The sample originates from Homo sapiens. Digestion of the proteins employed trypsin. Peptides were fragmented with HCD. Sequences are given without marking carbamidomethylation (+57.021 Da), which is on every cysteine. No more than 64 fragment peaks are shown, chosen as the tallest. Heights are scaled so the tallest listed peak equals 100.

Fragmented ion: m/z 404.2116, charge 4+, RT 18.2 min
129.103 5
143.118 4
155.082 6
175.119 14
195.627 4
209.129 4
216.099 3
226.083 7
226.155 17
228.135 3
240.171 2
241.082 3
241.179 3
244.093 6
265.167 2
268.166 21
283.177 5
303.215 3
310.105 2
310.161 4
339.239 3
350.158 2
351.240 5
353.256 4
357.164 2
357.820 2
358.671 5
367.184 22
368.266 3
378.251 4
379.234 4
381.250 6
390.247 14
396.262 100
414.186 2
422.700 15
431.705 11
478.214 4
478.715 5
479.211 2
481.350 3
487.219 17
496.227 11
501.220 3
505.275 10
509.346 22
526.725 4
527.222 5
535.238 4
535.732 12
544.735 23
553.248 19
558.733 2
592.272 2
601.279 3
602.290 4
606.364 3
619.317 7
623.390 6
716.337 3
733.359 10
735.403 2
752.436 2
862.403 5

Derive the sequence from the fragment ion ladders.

The neutral mass is 1612.817 Da for the 4+ precursor at m/z 404.2116.

From a start of water plus a proton (19.018), the y ions read from the C-terminal end:
y1 175.119: +156.101 = R
y2 303.215: +128.096 = K
y3 390.247: +87.032 = S
y4 505.275: +115.028 = D
y5 619.317: +114.042 = N
y6 733.359: +114.042 = N
y7 862.403: +129.044 = E
How far from the last y ion to MH+? 751.42 = residues not identified by this step

b series, N-terminal residue first, counted from a proton (1.007):
b2 226.155: +225.148 = maybe K + P; order not shown
b3 283.177: +57.022 = G
b4 396.262: +113.085 = L/I
b5 509.346: +113.084 = L/I
b6 623.390: +114.044 = N
b7 752.436: +129.046 = E

These singly charged ions give only part of the sequence: (225.148 Da)GLLNEENNDSKR. Read L as L or I.

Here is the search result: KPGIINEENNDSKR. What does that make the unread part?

KP weighs 225.148, for the gap of 225.148.
Peptide mass: 1612.817 Da (calculated).

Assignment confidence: 99%
Assignments: 155.082 is int. PG | 175.119 is y1 | 195.627 is y3²⁺ | 209.129 is b2-NH3 | 216.099 is int. NE-CO | 226.083 is int. NE-H2O | 226.155 is b2 | 228.135 is int. IN | 244.093 is int. NE | 265.167 is b3-H2O | 268.166 is int. PGI | 283.177 is b3 | 303.215 is y2 | 310.161 is y5²⁺ | 358.671 is y6-NH3²⁺ | 367.184 is y6²⁺ | 368.266 is a4 | 378.251 is b4-H2O | 379.234 is b4-NH3 | 381.250 is int. PGII | 390.247 is y3 | 396.262 is b4 | 422.700 is y7-H2O²⁺ | 431.705 is y7²⁺ | 481.350 is a5 | 487.219 is y8-H2O²⁺ | 496.227 is y8²⁺ | 505.275 is y4 | 509.346 is b5 | 544.735 is y9-NH3²⁺ | 553.248 is y9²⁺ | 601.279 is y10-NH3²⁺ | 602.290 is y5-NH3 | 606.364 is b6-NH3 | 619.317 is y5 | 623.390 is b6 | 716.337 is y6-NH3 | 733.359 is y6 | 735.403 is b7-NH3 | 752.436 is b7 | 862.403 is y7